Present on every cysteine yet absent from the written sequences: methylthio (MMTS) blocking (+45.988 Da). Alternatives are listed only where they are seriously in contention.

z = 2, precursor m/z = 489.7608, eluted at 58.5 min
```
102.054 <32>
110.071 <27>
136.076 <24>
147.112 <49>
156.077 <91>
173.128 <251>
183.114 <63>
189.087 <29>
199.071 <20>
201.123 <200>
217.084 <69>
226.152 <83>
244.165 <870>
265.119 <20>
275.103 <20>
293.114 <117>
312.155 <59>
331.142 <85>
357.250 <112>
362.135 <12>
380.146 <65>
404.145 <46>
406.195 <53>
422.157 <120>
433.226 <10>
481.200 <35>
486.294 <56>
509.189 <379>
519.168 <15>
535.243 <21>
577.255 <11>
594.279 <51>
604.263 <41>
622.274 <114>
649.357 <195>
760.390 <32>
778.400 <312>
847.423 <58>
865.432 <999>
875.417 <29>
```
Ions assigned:
102.054  imm(E)
136.076  imm(Y)
147.112  y1
173.128  a2
183.114  b2-18
189.087  int SE-28
199.071  int SE-18
201.123  b2
217.084  int SE
244.165  y2
265.119  int EY-28
275.103  int EY-18
293.114  int EY
312.155  b3-18
357.250  y3
362.135  int SEY-18
380.146  int SEY
404.145  int EYE-18
406.195  int YEI
422.157  int EYE
486.294  y4
509.189  int SEYE
535.243  int EYEI
594.279  a5
604.263  b5-18
622.274  b5
649.357  y5
760.390  y6-18
778.400  y6
847.423  y7-18
865.432  y7
Matches: {"ISEYEIPK": "confident"}
Chemical formula: C45H71N9O15
Error: +0.1 ppm
Intensity explained: 92%
Backbone bonds with an ion: 7 of 7
Residues the ladder does not order: none

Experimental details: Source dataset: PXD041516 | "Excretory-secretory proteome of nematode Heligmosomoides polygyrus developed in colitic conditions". The sample derives from Heligmosomoides polygyrus bakeri. L4 larvae collected 6 days post infection, cultured in vitro by sex; excretory-secretory proteins trypsin digested; LC-MS/MS on LTQ Orbitrap Elite (HCD); Mascot search against NCBInr Nematoda. The sample: material: excretory-secretory products; time: L4 stage (6 days post infection). The peptides result from digestion with trypsin. Run on LTQ Orbitrap Elite.